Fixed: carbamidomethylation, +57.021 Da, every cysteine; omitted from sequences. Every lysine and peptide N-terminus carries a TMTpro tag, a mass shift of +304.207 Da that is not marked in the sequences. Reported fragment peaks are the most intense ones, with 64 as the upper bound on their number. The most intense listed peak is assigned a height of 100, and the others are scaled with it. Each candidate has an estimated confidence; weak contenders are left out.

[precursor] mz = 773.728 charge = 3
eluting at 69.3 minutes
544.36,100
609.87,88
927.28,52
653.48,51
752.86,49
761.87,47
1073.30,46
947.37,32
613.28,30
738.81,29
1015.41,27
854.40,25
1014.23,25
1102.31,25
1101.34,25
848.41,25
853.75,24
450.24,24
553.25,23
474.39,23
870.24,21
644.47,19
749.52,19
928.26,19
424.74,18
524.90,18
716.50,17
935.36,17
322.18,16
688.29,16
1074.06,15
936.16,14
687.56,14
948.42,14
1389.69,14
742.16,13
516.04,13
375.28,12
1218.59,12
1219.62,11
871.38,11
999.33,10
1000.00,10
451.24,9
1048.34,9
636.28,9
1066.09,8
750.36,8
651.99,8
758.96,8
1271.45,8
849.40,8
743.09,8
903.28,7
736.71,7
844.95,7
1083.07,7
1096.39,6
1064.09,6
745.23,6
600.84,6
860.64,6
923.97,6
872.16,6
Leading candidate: VCNAVVTGLSSGQEYQFR
Estimated confidence: 99%
Elemental formula: C94[13C]7H160N26[15N]2O32S; Calculated monoisotopic mass: 2318.1650 Da; Bond coverage: 12 of 17; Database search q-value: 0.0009; Protein: Titin (TTN, Q8WZ42); Taxon: Homo sapiens; Observed mass: 2318.162 Da
Annotated peaks:
322.18  y2
450.24  y3
451.24  y3 iso1
600.84  b9-H2O++
609.87  b9++
613.28  y4
636.28  y11++
644.47  b10-H2O++
653.48  b10++
716.50  b12-H2O++
736.71  y13++
742.16  y5
743.09  y5 iso1
844.95  b14-H2O++
848.41  b5
849.40  b5 iso1
853.75  b14++
870.24  y6
871.38  y6 iso1
927.28  y7
928.26  y7 iso1
935.36  b15++
947.37  b6
948.42  b6 iso1
999.33  b16++
1014.23  y8
1048.34  b7
1064.09  b17-H2O++
1073.30  b17++
1101.34  y9
1218.59  b9
1219.62  b9 iso1
1271.45  y11

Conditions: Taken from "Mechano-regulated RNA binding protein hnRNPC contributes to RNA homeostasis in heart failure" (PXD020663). The sample comes from Homo sapiens. The peptides come from proteins digested with trypsin. Fragmentation by CID; spectra measured on Orbitrap Fusion Lumos. Fragment m/z values are accurate only to about 0.5.